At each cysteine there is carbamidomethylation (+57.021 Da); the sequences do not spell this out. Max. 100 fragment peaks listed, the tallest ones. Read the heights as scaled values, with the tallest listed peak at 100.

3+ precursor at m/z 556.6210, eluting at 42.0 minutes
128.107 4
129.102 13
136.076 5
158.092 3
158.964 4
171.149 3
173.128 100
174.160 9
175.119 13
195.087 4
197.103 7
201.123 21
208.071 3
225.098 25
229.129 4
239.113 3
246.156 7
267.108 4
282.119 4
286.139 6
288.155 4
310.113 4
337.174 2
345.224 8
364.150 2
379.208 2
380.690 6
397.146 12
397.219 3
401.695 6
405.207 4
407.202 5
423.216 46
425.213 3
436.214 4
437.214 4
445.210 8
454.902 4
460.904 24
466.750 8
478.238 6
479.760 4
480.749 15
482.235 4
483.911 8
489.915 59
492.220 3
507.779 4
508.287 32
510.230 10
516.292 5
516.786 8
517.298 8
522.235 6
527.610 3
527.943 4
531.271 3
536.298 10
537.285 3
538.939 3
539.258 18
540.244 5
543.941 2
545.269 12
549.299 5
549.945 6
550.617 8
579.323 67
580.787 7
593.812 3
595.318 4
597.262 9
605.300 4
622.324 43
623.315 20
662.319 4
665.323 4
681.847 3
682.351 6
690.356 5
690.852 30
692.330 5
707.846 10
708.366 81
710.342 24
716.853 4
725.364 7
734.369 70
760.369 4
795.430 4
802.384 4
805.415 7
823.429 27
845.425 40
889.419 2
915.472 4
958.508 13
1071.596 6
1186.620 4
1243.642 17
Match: SISHGDLLHEAYVAR
Posterior probability: 99%
Modifications: none | Elemental formula: C73H114N22O23 | Error: -0.9 ppm | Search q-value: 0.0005
Ions assigned:
* 136.08 = imm. Y
* 158.09 = y1-NH3
* 173.13 = a2
* 175.12 = y1
* 195.09 = int. HG
* 197.10 = int. SH-CO
* 201.12 = b2
* 225.10 = int. SH
* 229.13 = y2-NH3
* 239.11 = int. HE-CO
* 246.16 = y2
* 267.11 = int. HE
* 282.12 = int. SHG
* 286.14 = int. GDL
* 288.16 = b3
* 310.11 = int. HGD
* 345.22 = y3
* 364.15 = int. EAY
* 397.15 = int. SHGD
* 397.22 = a4
* 407.20 = b4-H2O
* 423.22 = y7++
* 425.21 = b4
* 460.90 = y12+++
* 479.76 = y8++
* 480.75 = b9++
* 482.24 = b5
* 489.92 = y13+++
* 508.29 = y4
* 527.61 = y14+++
* 527.94 = y14+++ isotope
* 536.30 = y9++
* 545.27 = b10++
* 550.62 = precursor-H2O+++
* 579.32 = y5
* 580.79 = b11++
* 593.81 = y10++
* 597.26 = b6
* 622.32 = y11++
* 662.32 = b12++
* 681.85 = y12-H2O++
* 682.35 = a7
* 690.36 = y6-H2O
* 690.85 = y12++
* 692.33 = b7-H2O
* 708.37 = y6
* 710.34 = b7
* 725.36 = y13-H2O++
* 734.37 = y13++
* 795.43 = a8
* 805.42 = b8-H2O
* 823.43 = b8
* 845.43 = y7
* 958.51 = y8
* 1071.60 = y9
* 1186.62 = y10
* 1243.64 = y11

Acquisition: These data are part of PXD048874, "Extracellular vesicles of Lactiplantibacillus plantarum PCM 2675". The sample: organism: Lactiplantibacillus plantarum; strain: PCM 2675; material: extracellular vesicles; medium: MRS agar. The enzyme used for digestion was trypsin. Acquisition instrument: Q Exactive HF.